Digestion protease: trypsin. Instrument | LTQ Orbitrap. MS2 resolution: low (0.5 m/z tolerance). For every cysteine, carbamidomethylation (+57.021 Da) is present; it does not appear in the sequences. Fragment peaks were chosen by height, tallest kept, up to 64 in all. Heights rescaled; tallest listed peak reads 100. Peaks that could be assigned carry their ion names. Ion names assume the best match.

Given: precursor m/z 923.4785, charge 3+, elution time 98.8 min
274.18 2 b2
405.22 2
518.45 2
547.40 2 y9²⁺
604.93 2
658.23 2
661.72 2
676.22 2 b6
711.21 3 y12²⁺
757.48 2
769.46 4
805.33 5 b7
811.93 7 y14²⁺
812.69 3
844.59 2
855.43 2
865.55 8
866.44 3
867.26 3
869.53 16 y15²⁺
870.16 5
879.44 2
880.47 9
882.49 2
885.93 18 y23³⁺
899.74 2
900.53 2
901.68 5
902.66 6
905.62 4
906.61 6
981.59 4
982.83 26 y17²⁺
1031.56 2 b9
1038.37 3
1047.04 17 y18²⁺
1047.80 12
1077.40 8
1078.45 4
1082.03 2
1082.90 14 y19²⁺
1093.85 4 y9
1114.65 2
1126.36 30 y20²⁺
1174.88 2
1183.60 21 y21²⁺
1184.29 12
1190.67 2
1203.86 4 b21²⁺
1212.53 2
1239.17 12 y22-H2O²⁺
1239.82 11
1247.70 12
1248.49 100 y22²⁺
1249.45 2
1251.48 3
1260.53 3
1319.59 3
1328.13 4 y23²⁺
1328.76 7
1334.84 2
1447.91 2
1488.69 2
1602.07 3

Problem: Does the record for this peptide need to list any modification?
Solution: Yes, report a heavy SILAC label on R16 and a heavy SILAC label on K24.

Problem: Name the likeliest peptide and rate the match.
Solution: {"ICEDSAEILDSDVLDR[Label:13C(6)]PLNIMIPK[Label:13C(6)]": 0.99}

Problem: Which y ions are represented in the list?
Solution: y9, y12, y14, y15, y17, y18, y19, y20, y21, y22 and y23.

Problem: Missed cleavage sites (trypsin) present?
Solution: No site was missed.

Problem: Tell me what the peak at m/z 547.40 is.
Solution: Identity of m/z 547.40: y9²⁺ - the last 9 residues (RPLNIMIPK), charge 2+.